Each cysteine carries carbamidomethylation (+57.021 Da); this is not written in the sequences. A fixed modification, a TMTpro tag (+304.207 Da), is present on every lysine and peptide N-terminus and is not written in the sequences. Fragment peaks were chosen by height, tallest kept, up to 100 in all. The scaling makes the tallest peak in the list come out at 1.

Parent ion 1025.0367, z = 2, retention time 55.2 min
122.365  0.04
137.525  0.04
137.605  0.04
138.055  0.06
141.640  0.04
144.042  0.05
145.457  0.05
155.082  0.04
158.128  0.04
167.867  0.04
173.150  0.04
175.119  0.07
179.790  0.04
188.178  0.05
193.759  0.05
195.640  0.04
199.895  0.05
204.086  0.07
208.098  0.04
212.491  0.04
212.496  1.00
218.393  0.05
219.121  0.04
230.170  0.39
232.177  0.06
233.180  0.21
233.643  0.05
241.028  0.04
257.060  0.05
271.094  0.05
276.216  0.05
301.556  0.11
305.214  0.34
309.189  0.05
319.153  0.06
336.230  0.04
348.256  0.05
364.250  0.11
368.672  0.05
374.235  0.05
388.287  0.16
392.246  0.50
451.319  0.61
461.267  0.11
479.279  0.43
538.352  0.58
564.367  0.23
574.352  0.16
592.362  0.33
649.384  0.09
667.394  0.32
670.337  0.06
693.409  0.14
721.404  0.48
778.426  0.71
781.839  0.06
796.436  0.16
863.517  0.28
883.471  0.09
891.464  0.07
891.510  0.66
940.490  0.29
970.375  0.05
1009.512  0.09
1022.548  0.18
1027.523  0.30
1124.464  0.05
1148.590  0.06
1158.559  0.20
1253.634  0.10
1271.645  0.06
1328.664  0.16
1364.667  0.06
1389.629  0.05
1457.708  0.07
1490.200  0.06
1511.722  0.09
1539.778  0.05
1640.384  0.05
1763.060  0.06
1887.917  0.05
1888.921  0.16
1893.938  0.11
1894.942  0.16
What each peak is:
ion	m/z
y(1)	451.319
y(2)	538.352
y(3)	667.394
y(4)	796.436
y(5)	883.471
y(6)	940.490
y(7)	1027.523
y(8)	1158.559
y(9)	1271.645
y(10)	1328.664
y(11)	1457.708
b(1)	392.246
b(2)	479.279
b(3)	592.362
b(4)	721.404
b(5)	778.426
b(6)	891.510
b(7)	1022.548
b(10)	1253.634
b(12)	1511.722
y(3)-H2O	649.384
y(7)-H2O	1009.512
b(2)-H2O	461.267
b(3)-H2O	574.352
b(9)-H2O	1148.590
b(11)-H2O	1364.667
a(1)	364.250
a(3)	564.367
a(4)	693.409
a(6)	863.517
tag ion	305.214
Match: SSLEGLMSGSEESK
Estimated probability: 99%
Other candidates: none found
Modified residues: only the fixed ones
Formula: C73[13C]14H147N17[15N]4O32S
Calculated mass: 2048.0593 Da
Explained intensity: 64%
Bonds covered: 13 of 13
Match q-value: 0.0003
Residues the ladder does not order: none

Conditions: Species sampled: Rattus norvegicus. Conditions of this sample: material: whole brain. enzyme=trypsin. MS instrument: Orbitrap Fusion | fragmentation: HCD.